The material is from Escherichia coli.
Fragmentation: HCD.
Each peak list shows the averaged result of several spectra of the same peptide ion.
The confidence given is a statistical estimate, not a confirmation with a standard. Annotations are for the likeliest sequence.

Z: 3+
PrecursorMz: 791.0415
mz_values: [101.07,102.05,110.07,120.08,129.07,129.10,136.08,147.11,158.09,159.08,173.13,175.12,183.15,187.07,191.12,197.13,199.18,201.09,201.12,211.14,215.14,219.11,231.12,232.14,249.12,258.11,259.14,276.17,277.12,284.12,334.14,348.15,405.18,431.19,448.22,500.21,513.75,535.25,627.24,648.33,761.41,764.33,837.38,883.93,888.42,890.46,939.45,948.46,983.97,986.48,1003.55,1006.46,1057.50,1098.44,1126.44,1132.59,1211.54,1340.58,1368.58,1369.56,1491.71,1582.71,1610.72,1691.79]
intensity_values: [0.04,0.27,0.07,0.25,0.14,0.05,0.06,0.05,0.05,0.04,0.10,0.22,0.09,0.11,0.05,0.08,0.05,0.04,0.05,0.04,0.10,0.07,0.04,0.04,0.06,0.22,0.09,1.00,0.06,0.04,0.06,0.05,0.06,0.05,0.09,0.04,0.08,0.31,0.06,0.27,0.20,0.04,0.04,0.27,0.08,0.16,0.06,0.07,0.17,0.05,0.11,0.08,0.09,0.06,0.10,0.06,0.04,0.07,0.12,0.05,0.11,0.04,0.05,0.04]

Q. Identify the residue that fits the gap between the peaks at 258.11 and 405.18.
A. Delta = 147.07; match: phenylalanine (F) (residue mass 147.07).

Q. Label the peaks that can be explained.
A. 175.12 -> y1 +R | 276.17 -> y2 +T | 448.22 -> y4 +GD | 535.25 -> y5 +S | 648.33 -> y6 +L | 761.41 -> y7 +L | 890.46 -> y8 +E | 1003.55 -> y9 +L | 1132.59 -> y10 +E | 948.46 -> y16++ | 983.97 -> y17++ +A | 1057.50 -> y18++ +F | 129.07 -> b2 +AG | 258.11 -> b3 +E | 405.18 -> b4 +F | 627.24 -> b6 +AE(na) | 837.38 -> b8 +PI | 1126.44 -> b10 +C(cam)E | 1368.58 -> b12 +LE | 1610.72 -> b14 +LE | 158.09 -> y1-NH3 | 259.14 -> y2-NH3 | 431.19 -> y4-NH3 | 939.45 -> y16-H2O++ | 101.07 -> a2 | 1098.44 -> a10 | 1340.58 -> a12 | 1582.71 -> a14 | 159.08 -> int GE-CO | 173.13 -> int LS-CO | 183.15 -> int PI-CO | 187.07 -> int GE | 191.12 -> int FA-CO | 201.12 -> int LS | 211.14 -> int PI | 219.11 -> int FA | 249.12 -> int EF-CO | 277.12 -> int EF | 334.14 -> int GEF | 348.15 -> int EFA | 500.21 -> int PIC(cam)E | 102.05 -> E immonium | 120.08 -> F immonium | 1369.56 -> b12 isotope

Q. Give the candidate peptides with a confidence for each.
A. AGEFAEPIC(cam)ELELELLSGDTR with a sodium ion in place of a proton (+21.982 Da); the site is not settled (99%)

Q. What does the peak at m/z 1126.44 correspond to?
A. m/z 1126.44 corresponds to b10, i.e. the first 10 residues (AGEFAEPICE), charge 1+.

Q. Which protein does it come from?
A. Inorganic triphosphatase (ygiF, P30871), residues 149 to 169.

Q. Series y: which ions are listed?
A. y1, y2, y4, y5, y6, y7, y8, y9, y10, y16, y17 and y18.

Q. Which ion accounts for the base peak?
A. The peak at m/z 276.17 comes from y2, that is, the last 2 residues (TR), charge 1+.